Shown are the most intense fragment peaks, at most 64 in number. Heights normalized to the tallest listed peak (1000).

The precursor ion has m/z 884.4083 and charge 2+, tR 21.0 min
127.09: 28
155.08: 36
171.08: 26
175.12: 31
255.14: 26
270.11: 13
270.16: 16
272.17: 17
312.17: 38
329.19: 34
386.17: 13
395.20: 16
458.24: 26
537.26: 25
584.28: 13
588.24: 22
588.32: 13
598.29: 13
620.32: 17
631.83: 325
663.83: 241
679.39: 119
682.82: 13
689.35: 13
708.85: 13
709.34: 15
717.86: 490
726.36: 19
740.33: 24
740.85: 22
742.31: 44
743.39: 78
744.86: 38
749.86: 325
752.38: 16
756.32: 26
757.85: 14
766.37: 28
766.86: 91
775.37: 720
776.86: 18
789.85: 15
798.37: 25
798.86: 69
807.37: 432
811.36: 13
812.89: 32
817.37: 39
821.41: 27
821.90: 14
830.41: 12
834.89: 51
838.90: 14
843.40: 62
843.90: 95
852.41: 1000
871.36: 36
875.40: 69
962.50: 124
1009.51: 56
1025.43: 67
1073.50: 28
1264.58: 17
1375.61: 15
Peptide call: GPN(+0.98)GDSGRPGEP(+15.99)GLMGPR
Assignment confidence: fair, 65%
Other contenders: GPN(+0.98)GDSGRPGEPGLM(+15.99)GPR - speculative, 35%
The fragments leave the site open.
Source protein: Collagen alpha-2(I) chain (COL1A2, O46392); Location: 433-450; Observed mass: 1766.802 Da
Ion assignments, taking the likeliest candidate: y1 (175.12), y2 (272.17), y3 (329.19), y7 (743.39), y12++ (620.32), y13++ (663.83), y15++ (749.86), y16++ (807.37), b2 (155.08), b3 (270.11), b8 (742.31), b11 (1025.43), y2-NH3 (255.14), y3-NH3 (312.17), y7-NH3 (726.36), y15-H2O++ (740.85), y16-H2O++ (798.37), y16-NH3++ (798.86), a2 (127.09), precursor-H2O++ (875.40)

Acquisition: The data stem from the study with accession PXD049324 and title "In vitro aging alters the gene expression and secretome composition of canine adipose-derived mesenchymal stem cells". The sample was obtained from Canis lupus familiaris. Sample conditions: strain: adipose-derived mesenchymal stem cells; material: secretome (conditioned culture medium); health: healthy donor; medium: serum-free DMEM low glucose, 48 h; extract: TCA/deoxycholate protein precipitation, trypsin digest. Cleavage enzyme: trypsin. The data come from Q Exactive Plus.